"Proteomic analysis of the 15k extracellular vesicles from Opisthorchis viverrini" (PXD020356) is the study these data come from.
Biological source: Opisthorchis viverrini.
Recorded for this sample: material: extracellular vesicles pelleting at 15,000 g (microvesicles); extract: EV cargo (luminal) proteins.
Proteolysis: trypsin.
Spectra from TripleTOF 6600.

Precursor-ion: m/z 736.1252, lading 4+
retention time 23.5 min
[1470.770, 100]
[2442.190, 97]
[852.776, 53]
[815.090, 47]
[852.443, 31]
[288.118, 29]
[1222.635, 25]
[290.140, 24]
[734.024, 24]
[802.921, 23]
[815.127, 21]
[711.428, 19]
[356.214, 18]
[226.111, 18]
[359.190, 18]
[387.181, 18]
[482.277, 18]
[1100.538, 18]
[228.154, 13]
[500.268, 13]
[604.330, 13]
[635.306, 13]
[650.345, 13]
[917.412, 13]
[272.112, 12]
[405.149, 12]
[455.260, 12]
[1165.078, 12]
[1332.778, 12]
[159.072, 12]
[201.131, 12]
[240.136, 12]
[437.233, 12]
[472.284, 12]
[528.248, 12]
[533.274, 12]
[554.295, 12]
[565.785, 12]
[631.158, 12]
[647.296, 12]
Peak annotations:
288.118: b3
356.214: int. LLE
359.190: a4
387.181: b4
500.268: b5
533.274: y4
554.295: y9++
734.024: y19+++
802.921: y14++
852.443: y22+++
852.776: y22+++ isotope
1100.538: y19++
1165.078: y20++
2442.190: y21
Suggested sequence: TGEVLLEGIC(cam)HQGSKPQQAVYLKDDR [probable, 90%]
Mods: carbamidomethylation on C10; Calculated monoisotopic mass: 2940.4764 Da; Matched intensity: 43%; Cleavages seen: 8 of 25; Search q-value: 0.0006; Measured neutral mass: 2940.472 Da